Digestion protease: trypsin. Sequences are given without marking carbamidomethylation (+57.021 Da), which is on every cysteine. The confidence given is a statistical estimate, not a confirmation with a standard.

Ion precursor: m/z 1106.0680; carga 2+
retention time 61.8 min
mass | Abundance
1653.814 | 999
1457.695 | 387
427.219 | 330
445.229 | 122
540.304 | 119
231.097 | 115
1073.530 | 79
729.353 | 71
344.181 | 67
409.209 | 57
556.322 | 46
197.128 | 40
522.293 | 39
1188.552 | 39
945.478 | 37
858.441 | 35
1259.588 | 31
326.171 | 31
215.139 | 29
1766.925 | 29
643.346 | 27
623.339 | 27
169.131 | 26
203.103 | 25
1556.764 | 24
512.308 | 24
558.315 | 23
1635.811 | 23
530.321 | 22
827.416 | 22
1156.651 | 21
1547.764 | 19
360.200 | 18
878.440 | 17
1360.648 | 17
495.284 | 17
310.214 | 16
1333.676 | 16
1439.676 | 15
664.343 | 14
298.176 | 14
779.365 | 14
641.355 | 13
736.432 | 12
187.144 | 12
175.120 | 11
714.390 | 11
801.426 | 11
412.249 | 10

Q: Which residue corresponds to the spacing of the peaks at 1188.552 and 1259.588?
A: A residue mass of 71.037, that of alanine (A), matches the observed gap of 71.036.

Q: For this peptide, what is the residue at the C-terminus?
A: Arginine, i.e. R.

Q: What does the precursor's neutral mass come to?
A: 2210.121 Da = 2 × (m/z − 1.00728).

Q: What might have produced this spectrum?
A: TELTIPVPTADQSGSASPVANR
Confidence in the match: high

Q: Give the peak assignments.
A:
1653.814 → y17
1457.695 → y15
427.219 → b4-18
445.229 → b4
540.304 → b5-18
231.097 → b2
1073.530 → y11
729.353 → y15(2+)
344.181 → b3
556.322 → y5
197.128 → internal-PV
1188.552 → y12
945.478 → y10
858.441 → y9
1259.588 → y13
326.171 → b3-18
215.139 → internal-LT
1766.925 → y18
643.346 → y6
203.103 → a2
1556.764 → y16
558.315 → b5
1635.811 → y17-18
530.321 → a5
827.416 → y17(2+)
360.200 → y3
1360.648 → y14
310.214 → internal-IPV
1439.676 → y15-18
298.176 → internal-VPT
736.432 → b7-18
187.144 → internal-LT-28
175.120 → y1
714.390 → y7
801.426 → y8

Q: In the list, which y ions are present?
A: y1, y3, y5, y6, y7, y8, y9, y10, y11, y12, y13, y14, y15, y16, y17 and y18.

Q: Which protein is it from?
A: Nucleoporin NUP120 (SMACR_04276, A0A8S8ZYE1), residues 742 to 763.